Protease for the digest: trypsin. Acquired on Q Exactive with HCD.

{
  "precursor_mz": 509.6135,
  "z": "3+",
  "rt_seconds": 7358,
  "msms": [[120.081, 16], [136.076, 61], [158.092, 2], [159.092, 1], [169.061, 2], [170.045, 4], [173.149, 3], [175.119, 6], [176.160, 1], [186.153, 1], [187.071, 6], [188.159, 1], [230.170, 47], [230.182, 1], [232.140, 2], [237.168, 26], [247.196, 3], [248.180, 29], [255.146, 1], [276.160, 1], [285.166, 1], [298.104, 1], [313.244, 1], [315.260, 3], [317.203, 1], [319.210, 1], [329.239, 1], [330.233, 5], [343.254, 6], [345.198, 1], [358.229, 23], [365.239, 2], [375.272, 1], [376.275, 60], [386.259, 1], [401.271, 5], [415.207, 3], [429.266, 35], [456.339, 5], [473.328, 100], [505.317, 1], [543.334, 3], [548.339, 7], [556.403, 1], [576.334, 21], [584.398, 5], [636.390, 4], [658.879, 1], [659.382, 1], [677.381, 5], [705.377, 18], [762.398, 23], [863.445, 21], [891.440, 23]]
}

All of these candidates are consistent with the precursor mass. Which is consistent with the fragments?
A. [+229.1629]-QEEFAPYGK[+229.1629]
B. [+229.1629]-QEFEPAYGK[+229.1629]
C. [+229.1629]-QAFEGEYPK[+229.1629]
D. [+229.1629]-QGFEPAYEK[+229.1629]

(C)
b and y ions with a match: 2 for A, 2 for B, 10 for C and 3 for D.

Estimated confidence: 99%
What each peak is:
y1+ 376.28
y2+ 473.33
y2++ 237.17
y3+ 636.39
b1+ 358.23
b2+ 429.27
b3+ 576.33
b4+ 705.38
b5+ 762.40
b6+ 891.44
a1+ 330.23
a2+ 401.27
a3+ 548.34
a4+ 677.38
a6+ 863.45
int(EG-H2O) 169.06
int(EG) 187.07
imm F 120.08
imm Y 136.08
intact tag 230.17